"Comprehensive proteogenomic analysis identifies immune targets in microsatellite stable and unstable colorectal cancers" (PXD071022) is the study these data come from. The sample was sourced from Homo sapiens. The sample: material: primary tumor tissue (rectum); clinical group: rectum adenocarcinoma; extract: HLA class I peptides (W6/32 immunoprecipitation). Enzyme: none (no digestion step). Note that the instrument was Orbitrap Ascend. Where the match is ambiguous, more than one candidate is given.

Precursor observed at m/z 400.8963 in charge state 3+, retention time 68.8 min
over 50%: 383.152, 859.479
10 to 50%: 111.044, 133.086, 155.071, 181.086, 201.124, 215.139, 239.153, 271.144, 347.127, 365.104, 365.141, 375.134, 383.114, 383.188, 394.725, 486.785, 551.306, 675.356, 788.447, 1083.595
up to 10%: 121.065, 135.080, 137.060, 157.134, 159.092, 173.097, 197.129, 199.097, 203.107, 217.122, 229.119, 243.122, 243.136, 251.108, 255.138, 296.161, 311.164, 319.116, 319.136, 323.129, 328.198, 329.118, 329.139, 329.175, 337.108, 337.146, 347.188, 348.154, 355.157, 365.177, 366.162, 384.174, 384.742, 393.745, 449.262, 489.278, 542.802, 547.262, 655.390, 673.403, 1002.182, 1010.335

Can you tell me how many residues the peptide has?
Peptide length = 10 residues.

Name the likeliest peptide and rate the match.
VEIAIKRADW
Posterior probability: 0.99

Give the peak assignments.
547.262 (y4) | 675.356 (y5) | 788.447 (y6) | 394.725 (y6^2+) | 859.479 (y7) | 486.785 (y8^2+) | 551.306 (y9^2+) | 229.119 (b2) | 329.175 (y5-H2O^2+) | 1083.595 (y9-H2O) | 201.124 (a2) | 159.092 (imm. W)

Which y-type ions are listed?
y4, y5, y6, y7, y8 and y9.

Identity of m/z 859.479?
The ion at m/z 859.479 is y7, corresponding to the last 7 residues (AIKRADW), charge 1+.